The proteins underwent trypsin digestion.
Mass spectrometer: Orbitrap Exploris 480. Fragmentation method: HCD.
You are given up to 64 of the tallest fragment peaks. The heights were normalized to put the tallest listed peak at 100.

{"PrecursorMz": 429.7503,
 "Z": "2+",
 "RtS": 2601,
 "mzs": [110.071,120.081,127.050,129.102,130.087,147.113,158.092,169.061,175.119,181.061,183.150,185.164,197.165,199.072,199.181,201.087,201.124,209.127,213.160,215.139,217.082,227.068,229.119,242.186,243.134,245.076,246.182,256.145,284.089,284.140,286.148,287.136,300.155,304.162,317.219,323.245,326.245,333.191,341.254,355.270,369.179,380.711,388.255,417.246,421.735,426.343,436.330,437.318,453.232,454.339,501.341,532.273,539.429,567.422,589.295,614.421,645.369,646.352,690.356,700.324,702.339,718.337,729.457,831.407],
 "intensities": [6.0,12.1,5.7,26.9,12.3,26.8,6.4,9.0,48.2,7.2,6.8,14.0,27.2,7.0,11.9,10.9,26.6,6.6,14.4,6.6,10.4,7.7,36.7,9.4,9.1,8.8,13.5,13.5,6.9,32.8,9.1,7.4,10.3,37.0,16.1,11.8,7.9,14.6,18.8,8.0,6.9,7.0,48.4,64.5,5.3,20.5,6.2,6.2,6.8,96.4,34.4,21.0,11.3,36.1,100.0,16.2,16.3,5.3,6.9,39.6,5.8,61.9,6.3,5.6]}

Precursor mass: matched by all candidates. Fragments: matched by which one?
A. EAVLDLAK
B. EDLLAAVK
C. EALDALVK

The peptide is EDLLAAVK (B). The b and y ion matches total 4 for A, 8 for B and 4 for C.

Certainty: 99%
Identified fragments: 129.102 is y1-H2O, 130.087 is y1-NH3, 147.113 is y1, 217.082 is a2, 227.068 is b2-H2O, 245.076 is b2, 246.182 is y2, 317.219 is y3, 388.255 is y4, 453.232 is b4-H2O, 501.341 is y5, 614.421 is y6, 729.457 is y7
Probable second peptide in the scan: KLVIIEGDLER (3+, m/z 428.92): 175.119 is y1, 242.186 is b2, 304.162 is y2, 341.254 is b3, 417.246 is y3, 454.339 is b4, 532.273 is y4, 567.422 is b5, 589.295 is y5, 718.337 is y6